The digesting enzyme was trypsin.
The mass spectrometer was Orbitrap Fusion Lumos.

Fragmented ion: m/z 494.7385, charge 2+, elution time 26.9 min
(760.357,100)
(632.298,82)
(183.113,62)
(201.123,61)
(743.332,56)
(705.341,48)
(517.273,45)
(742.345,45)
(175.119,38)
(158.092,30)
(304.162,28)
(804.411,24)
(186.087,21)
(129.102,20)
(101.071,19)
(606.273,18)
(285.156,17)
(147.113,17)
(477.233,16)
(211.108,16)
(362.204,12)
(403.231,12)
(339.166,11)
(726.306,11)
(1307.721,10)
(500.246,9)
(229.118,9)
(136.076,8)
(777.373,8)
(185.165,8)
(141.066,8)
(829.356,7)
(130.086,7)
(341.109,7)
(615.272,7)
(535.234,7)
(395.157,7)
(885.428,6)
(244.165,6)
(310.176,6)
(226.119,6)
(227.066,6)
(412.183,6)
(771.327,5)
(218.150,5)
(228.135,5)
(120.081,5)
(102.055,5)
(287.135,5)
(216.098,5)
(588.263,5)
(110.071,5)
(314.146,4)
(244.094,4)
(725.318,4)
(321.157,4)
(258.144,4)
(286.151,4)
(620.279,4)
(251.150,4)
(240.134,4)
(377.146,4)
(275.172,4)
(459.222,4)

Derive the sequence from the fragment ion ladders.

Charge 2+ and m/z 494.7385 put the neutral mass of the precursor at 987.462 Da.

y series (read from the C-terminus; start 19.018, water plus a proton):
y1 175.119: +156.101 = R
y2 304.162: +129.043 = E
y3 403.231: +99.069 = V
y4 517.273: +114.042 = N
y5 632.298: +115.025 = D
y6 760.357: +128.059 = Q
The whole peptide (MH+) lies 228.11 above the last y ion, matching a gap that fits D + L/I, or E + V, or M + P (order open)

Putting the steps together: [228.11 Da]QDNVER. This is not a full sequence.

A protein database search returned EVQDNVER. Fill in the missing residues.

228.11 Da is EV, whose residues add up to 228.111.
Whole peptide: calculated 987.462 Da, measured 987.462.

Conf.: 99%
Ion assignments:
- 101.071: immonium Q
- 102.055: a1
- 158.092: y1-NH3
- 175.119: y1
- 201.123: a2
- 211.108: b2-H2O
- 216.098: QD-CO internal
- 228.135: VQ internal
- 229.118: b2
- 244.094: QD internal
- 286.151: y2-H2O
- 287.135: y2-NH3
- 304.162: y2
- 339.166: b3-H2O
- 403.231: y3
- 500.246: y4-NH3
- 517.273: y4
- 615.272: y5-NH3
- 632.298: y5
- 742.345: y6-H2O
- 743.332: y6-NH3
- 760.357: y6
Probably co-isolated: NAVVEDSQK, charge 2, m/z 495.25; its peaks: y1 147.113, b2 186.087, y2 275.172, b3 285.156, y3 362.204, y4 477.233, y5 606.273, y6 705.341, y7 804.411